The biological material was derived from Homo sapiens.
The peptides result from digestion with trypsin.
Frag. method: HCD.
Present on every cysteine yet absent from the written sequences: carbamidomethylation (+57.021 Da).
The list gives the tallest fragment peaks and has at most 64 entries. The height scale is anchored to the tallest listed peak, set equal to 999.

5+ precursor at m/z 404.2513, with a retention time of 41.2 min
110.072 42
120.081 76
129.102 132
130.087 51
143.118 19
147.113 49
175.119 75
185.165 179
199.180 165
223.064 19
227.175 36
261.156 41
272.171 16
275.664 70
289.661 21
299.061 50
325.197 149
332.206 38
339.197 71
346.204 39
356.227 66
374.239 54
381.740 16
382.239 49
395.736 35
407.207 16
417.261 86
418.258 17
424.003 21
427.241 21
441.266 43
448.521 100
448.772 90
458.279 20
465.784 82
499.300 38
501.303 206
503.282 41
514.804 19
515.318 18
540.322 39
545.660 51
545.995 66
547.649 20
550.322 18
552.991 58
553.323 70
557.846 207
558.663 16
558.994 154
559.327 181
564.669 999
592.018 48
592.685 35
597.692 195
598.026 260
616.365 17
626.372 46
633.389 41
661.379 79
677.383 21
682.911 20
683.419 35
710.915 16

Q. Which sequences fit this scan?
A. ILVGNRLHLAFKRQVPR [very strong, 99%]

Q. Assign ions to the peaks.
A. 110.072 = H immonium; 120.081 = F immonium; 175.119 = y1; 199.180 = a2; 227.175 = b2; 272.171 = y2; 427.241 = int(VGNR); 465.784 = y7^2; 499.300 = y4; 501.303 = y8^2; 545.660 = y13^3; 545.995 = y13^3 13C; 557.846 = y9^2; 564.669 = y14^3; 597.692 = y15^3; 598.026 = y15^3 13C; 626.372 = y10^2; 682.911 = y11^2

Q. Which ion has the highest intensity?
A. mz=564.669; ion=y14^3; description=the last 14 residues (GNRLHLAFKRQVPR), charge 3+